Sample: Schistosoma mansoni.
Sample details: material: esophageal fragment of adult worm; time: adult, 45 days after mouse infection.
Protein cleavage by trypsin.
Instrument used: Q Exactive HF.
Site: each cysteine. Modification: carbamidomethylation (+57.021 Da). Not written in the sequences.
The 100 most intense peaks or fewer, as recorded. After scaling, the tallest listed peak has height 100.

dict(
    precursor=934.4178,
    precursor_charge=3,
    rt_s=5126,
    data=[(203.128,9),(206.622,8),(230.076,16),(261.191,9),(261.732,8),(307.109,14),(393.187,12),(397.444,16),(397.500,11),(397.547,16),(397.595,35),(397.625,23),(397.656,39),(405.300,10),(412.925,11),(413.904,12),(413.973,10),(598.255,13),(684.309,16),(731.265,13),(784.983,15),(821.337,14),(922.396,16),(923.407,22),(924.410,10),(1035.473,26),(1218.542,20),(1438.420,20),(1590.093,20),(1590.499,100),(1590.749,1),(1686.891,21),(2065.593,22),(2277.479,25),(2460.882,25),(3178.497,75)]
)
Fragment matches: 1035.473 = y9 | 1218.542 = b12 | 922.396 = y8 | 230.076 = b3 | 821.337 = y7
Leading candidate: DGGLESMELQGTMFAQAITNEACEAK (prob. 60%)